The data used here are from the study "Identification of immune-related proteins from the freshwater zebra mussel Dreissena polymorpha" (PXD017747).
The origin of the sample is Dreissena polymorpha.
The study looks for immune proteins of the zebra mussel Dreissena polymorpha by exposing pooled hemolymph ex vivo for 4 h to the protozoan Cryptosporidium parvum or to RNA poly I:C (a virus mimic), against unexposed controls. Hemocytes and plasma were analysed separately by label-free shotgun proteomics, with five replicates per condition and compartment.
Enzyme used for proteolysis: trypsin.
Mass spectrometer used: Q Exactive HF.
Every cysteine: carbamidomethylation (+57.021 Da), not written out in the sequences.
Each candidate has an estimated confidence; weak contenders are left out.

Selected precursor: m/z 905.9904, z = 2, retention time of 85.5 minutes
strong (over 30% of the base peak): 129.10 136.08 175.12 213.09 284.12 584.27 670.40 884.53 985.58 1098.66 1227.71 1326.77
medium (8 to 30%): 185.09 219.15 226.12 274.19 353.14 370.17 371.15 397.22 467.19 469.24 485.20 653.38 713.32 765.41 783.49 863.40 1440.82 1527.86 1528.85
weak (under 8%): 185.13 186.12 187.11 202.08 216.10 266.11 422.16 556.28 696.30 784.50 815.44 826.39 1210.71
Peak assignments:
y1+: 175.12
y2+: 274.19
y5+: 670.40
y6+: 783.49
y7+: 884.53
y8+: 985.58
y9+: 1098.66
y10+: 1227.71
y11+: 1326.77
y12+: 1440.82
b2+: 213.09
b3+: 284.12
b4+: 371.15
b5+: 485.20
b6+: 584.27
b8+: 826.39
y5-NH3+: 653.38
b3-H2O+: 266.11
b4-H2O+: 353.14
b5-H2O+: 467.19
a2+: 185.09
int SN: 202.08
int PASN: 370.17
int PASNV: 469.24
Best match: DPASNVQ(+0.98)ITTIPWIVR [99%]
Formula: C82H131N21O25; Precursor mass error: +2.1 ppm; Matched intensity: 72%; Cleavages seen: 12 of 15; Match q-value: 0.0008; Protein: Uncharacterized protein (DPMN_037637, A0A9D4RQ01); Species: Dreissena polymorpha; Measured neutral mass: 1809.966 Da; Order taken from the database: D1-P2, P12-I14